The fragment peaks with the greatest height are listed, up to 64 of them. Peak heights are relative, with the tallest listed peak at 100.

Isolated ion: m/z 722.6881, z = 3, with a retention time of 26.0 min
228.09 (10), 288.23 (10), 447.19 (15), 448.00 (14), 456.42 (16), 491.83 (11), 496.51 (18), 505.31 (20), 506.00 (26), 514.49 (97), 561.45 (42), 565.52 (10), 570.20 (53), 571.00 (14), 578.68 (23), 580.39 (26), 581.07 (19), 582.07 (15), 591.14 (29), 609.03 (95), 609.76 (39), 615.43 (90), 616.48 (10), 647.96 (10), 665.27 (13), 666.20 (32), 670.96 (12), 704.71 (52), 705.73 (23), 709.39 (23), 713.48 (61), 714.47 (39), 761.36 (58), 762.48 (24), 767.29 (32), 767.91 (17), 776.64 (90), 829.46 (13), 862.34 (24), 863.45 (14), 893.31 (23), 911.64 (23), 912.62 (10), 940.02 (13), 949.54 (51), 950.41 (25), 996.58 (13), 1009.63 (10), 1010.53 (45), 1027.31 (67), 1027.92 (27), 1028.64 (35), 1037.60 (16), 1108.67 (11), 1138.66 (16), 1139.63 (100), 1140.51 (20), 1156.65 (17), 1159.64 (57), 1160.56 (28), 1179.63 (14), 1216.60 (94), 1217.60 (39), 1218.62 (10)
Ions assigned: y2 +IR (288.23) | y5 +PDD (615.43) | y6 +V (714.47) | y7 +D (829.46) | y9++ +PT (514.49) | y10 +E (1156.65) | b2 +NI (228.09) | b9 (911.64) | b9++ (456.42) | b10 +V (1010.53) | b10++ (506.00) | b11 +E (1139.63) | b15++ (776.64) | b18++ +PDD (940.02) | b19++ +I (996.58) | y10-H2O (1138.66) | b5-NH3 (580.39) | b11-H2O++ (561.45) | y5 M+1 (616.48) | b9 M+1 (912.62) | b11 M+1 (1140.51)
Best candidate: NIHMTGGTVVEPTDVPDDIR 99%
Modifications: none
Calculated monoisotopic mass: 2165.0423 Da
Precursor error: +0.1 ppm
Matched intensity: 36%
Backbone bonds with an ion: 9 of 19
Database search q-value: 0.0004
Species: Acetobacterium wieringae
Measured neutral mass: 2165.042 Da
Order not shown by the fragments: N1-I2, H3-V9, P12-T13, P16-D18

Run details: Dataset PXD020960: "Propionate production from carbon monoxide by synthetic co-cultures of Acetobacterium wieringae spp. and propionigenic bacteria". Species listed for the study: Acetobacterium wieringae and Anaerotignum neopropionicum DSM 3847. Conditions of this sample: strain: Acetobacterium wieringae strain JM + Anaerotignum neopropionicum DSM 3847; material: cell pellet; treatment: carbon monoxide with 20 mM acetate; medium: basal medium with 1 mM formate, 0.1 g/L yeast extract, 20 mM acetate, CO/N2/CO2 (50:30:20) headspace; time: day 4; extract: SDS lysate, in-gel trypsin digest; fraction: gel slice 2. Protease for the digest: trypsin. Acquisition: CID on LTQ Orbitrap. Low-resolution MS/MS; allow 0.5 m/z on fragment masses.